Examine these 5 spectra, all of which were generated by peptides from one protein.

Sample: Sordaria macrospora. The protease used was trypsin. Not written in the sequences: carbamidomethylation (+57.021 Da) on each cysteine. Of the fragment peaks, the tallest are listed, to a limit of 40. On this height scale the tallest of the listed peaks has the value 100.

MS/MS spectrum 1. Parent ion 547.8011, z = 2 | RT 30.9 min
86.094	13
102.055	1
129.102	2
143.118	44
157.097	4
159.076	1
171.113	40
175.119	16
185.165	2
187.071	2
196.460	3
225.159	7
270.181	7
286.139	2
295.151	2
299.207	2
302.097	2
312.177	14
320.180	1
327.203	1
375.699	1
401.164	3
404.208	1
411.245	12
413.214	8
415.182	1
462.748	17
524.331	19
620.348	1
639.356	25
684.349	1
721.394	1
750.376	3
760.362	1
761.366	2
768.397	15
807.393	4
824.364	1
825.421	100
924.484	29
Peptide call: GLVGEDLVHR
ID confidence: 0.99
Alternatives: none
Fragment assignments:
175.119	y1
312.177	y2
411.245	y3
524.331	y4
639.356	y5
320.180	y5 2+
768.397	y6
825.421	y7
413.214	y7 2+
924.484	y8
462.748	y8 2+
171.113	b2
270.181	b3
327.203	b4
684.349	b7
295.151	y2-NH3
375.699	y6-H2O 2+
404.208	y7-H2O 2+
143.118	a2
299.207	a4
129.102	VG-CO internal
157.097	VG internal
159.076	GE-CO internal
187.071	GE internal
286.139	VGE internal
302.097	GED internal
401.164	VGED internal
415.182	GEDL internal
102.055	imm. E

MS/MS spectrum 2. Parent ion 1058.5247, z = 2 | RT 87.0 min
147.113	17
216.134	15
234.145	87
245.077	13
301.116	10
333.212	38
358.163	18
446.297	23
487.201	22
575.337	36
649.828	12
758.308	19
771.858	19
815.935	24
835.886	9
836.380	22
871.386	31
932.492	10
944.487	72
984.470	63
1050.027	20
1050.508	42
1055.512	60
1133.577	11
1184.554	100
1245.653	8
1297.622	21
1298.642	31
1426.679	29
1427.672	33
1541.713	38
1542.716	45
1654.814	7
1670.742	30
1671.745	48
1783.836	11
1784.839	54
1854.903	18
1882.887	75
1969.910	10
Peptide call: NDAADRDILAELEDELVSK
ID confidence: 0.99
Alternatives: none
Fragment assignments:
147.113	y1
234.145	y2
333.212	y3
446.297	y4
575.337	y5
932.492	y8
1245.653	y11
301.116	b3
758.308	b7
871.386	b8
984.470	b9
1055.512	b10
1184.554	b11
1297.622	b12
1426.679	b13
1541.713	b14
1670.742	b15
835.886	b15 2+
1783.836	b16
1882.887	b17
1969.910	b18
216.134	y2-H2O
1854.903	a17
245.077	ED internal
358.163	LED internal
487.201	ELED internal
1427.672	b13 isotope
1542.716	b14 isotope
1671.745	b15 isotope

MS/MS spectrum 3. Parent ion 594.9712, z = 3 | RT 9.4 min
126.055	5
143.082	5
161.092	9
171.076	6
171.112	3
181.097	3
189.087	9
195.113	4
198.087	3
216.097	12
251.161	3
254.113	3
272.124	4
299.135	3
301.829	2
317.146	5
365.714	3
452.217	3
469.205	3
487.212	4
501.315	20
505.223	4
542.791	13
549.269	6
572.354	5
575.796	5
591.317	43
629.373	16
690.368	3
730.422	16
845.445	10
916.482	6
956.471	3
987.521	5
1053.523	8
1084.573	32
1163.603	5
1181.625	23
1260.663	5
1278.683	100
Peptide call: TSTNTPPPAADTGAPTRK
ID confidence: 0.99
Alternatives: none
Fragment assignments:
501.315	y4
251.161	y4 2+
572.354	y5
629.373	y6
730.422	y7
365.714	y7 2+
845.445	y8
916.482	y9
987.521	y10
1084.573	y11
542.791	y11 2+
1181.625	y12
591.317	y12 2+
1278.683	y13
690.368	y14 2+
189.087	b2
505.223	b5
1260.663	y13-H2O
171.076	b2-H2O
272.124	b3-H2O
487.212	b5-H2O
161.092	a2
143.082	AA internal
195.113	PP internal
198.087	TN-H2O internal
216.097	TN internal
299.135	TNT-H2O internal
317.146	TNT internal
452.217	PPAAD internal
549.269	PPPAAD internal

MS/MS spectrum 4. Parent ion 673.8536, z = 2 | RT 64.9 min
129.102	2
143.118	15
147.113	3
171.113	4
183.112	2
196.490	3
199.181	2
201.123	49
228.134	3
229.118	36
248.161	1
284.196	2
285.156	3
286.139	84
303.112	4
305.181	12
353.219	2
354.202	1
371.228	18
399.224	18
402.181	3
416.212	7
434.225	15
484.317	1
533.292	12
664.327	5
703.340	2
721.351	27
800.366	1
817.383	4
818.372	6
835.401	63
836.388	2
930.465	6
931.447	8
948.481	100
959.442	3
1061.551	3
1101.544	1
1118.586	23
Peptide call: DLGIINGMVEGTK
ID confidence: 0.99
Alternatives: none
Fragment assignments:
147.113	y1
248.161	y2
305.181	y3
434.225	y4
533.292	y5
664.327	y6
721.351	y7
835.401	y8
948.481	y9
1118.586	y11
229.118	b2
286.139	b3
399.224	b4
129.102	y1-H2O
416.212	y4-H2O
703.340	y7-H2O
817.383	y8-H2O
818.372	y8-NH3
930.465	y9-H2O
931.447	y9-NH3
201.123	a2
371.228	a4
143.118	LG-CO internal
171.113	LG internal
228.134	IN internal
284.196	LGI internal
285.156	ING internal
303.112	NGM internal
402.181	NGMV internal

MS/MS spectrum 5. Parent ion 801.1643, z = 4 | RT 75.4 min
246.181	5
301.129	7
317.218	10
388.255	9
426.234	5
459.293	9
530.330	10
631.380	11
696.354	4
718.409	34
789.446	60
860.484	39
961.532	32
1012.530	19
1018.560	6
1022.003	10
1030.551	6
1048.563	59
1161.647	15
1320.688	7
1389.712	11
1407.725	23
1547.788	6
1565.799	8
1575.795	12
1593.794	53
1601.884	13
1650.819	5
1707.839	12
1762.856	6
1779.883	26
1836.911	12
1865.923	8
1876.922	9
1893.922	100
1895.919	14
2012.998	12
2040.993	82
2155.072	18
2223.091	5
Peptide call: KPAEKPQPAASTGGSWWGGFLSTAASTAAAAVK
ID confidence: 0.99
Alternatives: none
Fragment assignments:
246.181	y2
317.218	y3
388.255	y4
459.293	y5
530.330	y6
631.380	y7
718.409	y8
789.446	y9
860.484	y10
961.532	y11
1048.563	y12
1161.647	y13
426.234	b4
1018.560	b10
1320.688	b14
1407.725	b15
1593.794	b16
1779.883	b17
1836.911	b18
1893.922	b19
2040.993	b20
1030.551	y12-H2O
1389.712	b15-H2O
1575.795	b16-H2O
1762.856	b17-NH3
2223.091	b22-H2O
1565.799	a16
1865.923	a19
2012.998	a20
301.129	WGG internal

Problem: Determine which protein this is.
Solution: Maintenance of telomere capping protein 1 (SMACR_00555, A0A8S9A306).

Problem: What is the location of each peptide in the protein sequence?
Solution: NDAADRDILAELEDELVSK (108-126), TSTNTPPPAADTGAPTRK (149-166), KPAEKPQPAASTGGSWWGGFLSTAASTAAAAVK (194-226), GLVGEDLVHR (257-266), DLGIINGMVEGTK (365-377).

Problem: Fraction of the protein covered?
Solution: Out of 587 residues, 93; that is 16%.